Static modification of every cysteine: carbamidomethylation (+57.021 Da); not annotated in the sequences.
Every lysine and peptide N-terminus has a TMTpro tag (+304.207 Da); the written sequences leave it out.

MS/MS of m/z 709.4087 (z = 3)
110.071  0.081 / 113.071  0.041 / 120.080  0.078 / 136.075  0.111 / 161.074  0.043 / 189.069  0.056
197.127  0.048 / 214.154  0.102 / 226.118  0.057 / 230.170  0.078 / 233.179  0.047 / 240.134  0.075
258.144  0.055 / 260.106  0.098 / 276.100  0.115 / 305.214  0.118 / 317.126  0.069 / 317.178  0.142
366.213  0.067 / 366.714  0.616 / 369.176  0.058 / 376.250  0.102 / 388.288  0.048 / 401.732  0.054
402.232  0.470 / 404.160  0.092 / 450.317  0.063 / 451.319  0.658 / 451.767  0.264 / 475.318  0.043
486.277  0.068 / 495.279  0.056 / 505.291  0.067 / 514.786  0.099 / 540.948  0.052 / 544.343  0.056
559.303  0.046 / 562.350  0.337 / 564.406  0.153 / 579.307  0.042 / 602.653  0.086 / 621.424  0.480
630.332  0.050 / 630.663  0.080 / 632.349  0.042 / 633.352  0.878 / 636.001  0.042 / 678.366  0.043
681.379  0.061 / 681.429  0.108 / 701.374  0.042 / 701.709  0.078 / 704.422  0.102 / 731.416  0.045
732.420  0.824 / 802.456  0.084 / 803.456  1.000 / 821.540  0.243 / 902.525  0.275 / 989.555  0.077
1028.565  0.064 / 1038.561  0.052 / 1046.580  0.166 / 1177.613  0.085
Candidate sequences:
- AEGAVAVSGMQLSGLK - very strong
Modifications: only the fixed ones
Chemical formula: C80[13C]14H162N20[15N]4O28S
Theoretical neutral mass: 2125.2062 Da
Precursor mass error: -0.9 ppm
Bonds covered: 13 of 15
Source protein: Periaxin (PRX, Q9BXM0)
Stretches of unproven order: G3-A4, L12-S13
Identified fragments:
451.319  y_1 +K
564.406  y_2 +L
621.424  y_3 +G
821.540  y_5 +LS
376.250  b_1 +A
505.291  b_2 +E
633.352  b_4 +GA
732.420  b_5 +V
803.456  b_6 +A
902.525  b_7 +V
989.555  b_8 +S
1046.580  b_9 +G
1177.613  b_10 +M
802.456  y_14-H2O^2
1028.565  b_9-H2O
704.422  a_5
161.074  internal-GM-CO
189.069  internal-GM
240.134  internal-AVS-H2O
258.144  internal-AVS
260.106  internal-MQ
276.100  internal-SGM
317.126  internal-GMQ
404.160  internal-SGMQ
305.214  cleaved tag

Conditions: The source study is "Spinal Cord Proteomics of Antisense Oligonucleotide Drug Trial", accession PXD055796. The material is from Homo sapiens. Sample conditions: run type: fraction series; material: spinal cord tissue; extract: high-pH reversed-phase peptide fraction; fraction: 06. enzyme=trypsin. Data were collected with HCD fragmentation on Orbitrap Astral.